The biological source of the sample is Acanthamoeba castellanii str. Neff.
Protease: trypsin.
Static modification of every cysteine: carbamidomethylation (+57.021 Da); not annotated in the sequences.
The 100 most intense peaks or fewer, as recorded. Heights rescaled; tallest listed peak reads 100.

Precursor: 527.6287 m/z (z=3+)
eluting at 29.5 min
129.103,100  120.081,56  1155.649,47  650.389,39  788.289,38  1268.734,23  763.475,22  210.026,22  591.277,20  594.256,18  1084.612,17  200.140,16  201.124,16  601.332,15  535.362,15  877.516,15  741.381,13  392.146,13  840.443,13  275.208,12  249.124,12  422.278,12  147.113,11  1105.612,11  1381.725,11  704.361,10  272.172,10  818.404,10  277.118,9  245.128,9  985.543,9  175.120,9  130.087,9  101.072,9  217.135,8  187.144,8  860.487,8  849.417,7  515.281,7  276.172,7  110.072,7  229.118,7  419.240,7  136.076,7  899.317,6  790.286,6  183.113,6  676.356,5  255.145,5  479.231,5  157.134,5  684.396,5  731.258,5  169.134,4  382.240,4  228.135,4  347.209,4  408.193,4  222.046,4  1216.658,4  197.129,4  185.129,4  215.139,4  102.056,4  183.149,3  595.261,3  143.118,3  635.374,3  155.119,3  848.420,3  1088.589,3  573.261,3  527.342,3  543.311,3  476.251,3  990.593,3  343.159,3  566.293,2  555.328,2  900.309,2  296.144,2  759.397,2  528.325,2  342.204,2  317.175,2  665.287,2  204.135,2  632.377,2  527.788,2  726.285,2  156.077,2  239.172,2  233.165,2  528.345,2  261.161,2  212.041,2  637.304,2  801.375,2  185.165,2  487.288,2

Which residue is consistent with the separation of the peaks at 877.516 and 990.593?
A gap of 113.077 fits leucine or isoleucine (L/I), residue mass 113.084.

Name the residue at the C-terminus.
Lysine, i.e. K.

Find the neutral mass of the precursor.
1579.864 Da, which is the difference m/z − 1.00728 multiplied by 3.

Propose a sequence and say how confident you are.
1) AKFEDLNLDLFKK (confidence 0.99)

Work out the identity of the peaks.
129.10 (y1-H2O+), 120.08 (imm F), 650.39 (y5+), 763.48 (y6+), 591.28 (b5+), 200.14 (b2+), 535.36 (y4+), 877.52 (y7+), 392.15 (int. FED), 275.21 (y2+), 422.28 (y3+), 147.11 (y1+), 1381.73 (y11+), 704.36 (b6+), 818.40 (b7+), 130.09 (y1-NH3+), 860.49 (y7-NH3+), 183.11 (b2-NH3+), 382.24 (y6++), 347.21 (b3+), 1216.66 (y10-H2O+), 102.06 (imm E), 1088.59 (y9-NH3+), 573.26 (b5-H2O+), 476.25 (b4+), 990.59 (y8+), 343.16 (int. DLN), 296.14 (b5++), 342.20 (int. LDL), 632.38 (y5-H2O+), 801.38 (b7-NH3+), 487.29 (y8-NH3++)

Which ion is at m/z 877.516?
m/z 877.516: y7+, the last 7 residues (NLDLFKK), charge 1+.

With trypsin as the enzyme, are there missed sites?
Missed cleavage count: 2; located after K2 and K12.

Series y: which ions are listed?
y1, y2, y3, y4, y5, y6, y7, y8 and y11.

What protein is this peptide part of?
DnaK family protein (ACA1_096310, L8GIQ0), residues 296 to 308.